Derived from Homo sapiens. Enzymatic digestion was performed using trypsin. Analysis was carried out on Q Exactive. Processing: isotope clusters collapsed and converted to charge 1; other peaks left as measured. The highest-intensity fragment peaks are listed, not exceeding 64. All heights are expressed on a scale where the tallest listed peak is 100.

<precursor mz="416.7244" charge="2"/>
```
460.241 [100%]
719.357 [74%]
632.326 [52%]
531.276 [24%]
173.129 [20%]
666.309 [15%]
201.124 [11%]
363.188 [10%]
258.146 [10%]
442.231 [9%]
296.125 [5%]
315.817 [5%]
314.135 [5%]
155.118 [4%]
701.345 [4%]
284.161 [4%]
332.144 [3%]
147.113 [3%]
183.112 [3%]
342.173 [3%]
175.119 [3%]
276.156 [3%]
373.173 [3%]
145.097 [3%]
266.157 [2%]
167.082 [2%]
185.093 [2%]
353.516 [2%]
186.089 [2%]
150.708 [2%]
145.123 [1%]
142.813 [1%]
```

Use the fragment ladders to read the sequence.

A precursor at m/z 416.7244 with charge 2+ means a neutral mass of 831.434 Da.

The y series is read from the C-terminus and starts from water plus a proton (19.018):
y1 147.113: +128.095 = K
y2 276.156: +129.043 = E
y3 363.188: +87.032 = S
y4 460.241: +97.053 = P
y5 531.276: +71.035 = A
y6 632.326: +101.050 = T
y7 719.357: +87.031 = S
What is left from the last y ion to MH+: 113.08 = L/I

Record: peptide LSTAPSEK, matched; mass 831.434 Da, calculated. Telling L from I takes more than these masses.

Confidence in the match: 0.99
What each peak is: 147.113 is y1 | 276.156 is y2 | 363.188 is y3 | 460.241 is y4 | 531.276 is y5 | 632.326 is y6 | 719.357 is y7 | 201.124 is b2 | 258.146 is y2-18 | 442.231 is y4-18 | 701.345 is y7-18 | 183.112 is b2-18 | 284.161 is b3-18 | 173.129 is a2 | 167.082 is internal PS-18 | 185.093 is internal PS | 296.125 is internal PSE-18 | 314.135 is internal PSE